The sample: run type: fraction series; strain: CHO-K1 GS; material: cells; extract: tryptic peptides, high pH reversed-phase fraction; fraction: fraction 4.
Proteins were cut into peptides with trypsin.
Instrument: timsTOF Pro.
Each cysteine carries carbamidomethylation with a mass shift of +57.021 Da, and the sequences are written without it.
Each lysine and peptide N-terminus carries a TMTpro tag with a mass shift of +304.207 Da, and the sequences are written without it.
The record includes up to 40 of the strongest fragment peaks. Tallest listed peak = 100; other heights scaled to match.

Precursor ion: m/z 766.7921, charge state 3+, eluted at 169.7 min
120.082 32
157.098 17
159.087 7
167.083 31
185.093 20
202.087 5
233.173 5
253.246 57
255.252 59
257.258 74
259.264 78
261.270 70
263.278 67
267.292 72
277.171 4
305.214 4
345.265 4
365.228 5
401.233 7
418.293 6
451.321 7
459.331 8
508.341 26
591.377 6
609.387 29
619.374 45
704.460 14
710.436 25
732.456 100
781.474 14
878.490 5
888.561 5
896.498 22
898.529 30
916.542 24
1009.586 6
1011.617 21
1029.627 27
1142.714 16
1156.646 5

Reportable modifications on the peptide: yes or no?
No modifications to list.

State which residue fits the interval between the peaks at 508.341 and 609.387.
The step is 101.046; threonine (T) has residue mass 101.048 and matches it.

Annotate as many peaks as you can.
{"imm(F)": 120.082, "internal-PS-CO": 157.098, "internal-PS-H2O": 167.083, "internal-PS": 185.093, "intact tag": 305.214, "b_1": 418.293, "y_1": 451.321, "y_2": 508.341, "a_3": 591.377, "y_3": 609.387, "b_3": 619.374, "a_4": 704.460, "y_4": 710.436, "b_4": 732.456, "y_5": 781.474, "y_6-H2O": 878.490, "y_6": 896.498, "b_6-H2O": 898.529, "b_6": 916.542, "y_7": 1009.586, "b_7-H2O": 1011.617, "b_7": 1029.627, "b_8": 1142.714, "y_8": 1156.646}

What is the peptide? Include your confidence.
ISNIPSLIFLDATTGK, very high, 99%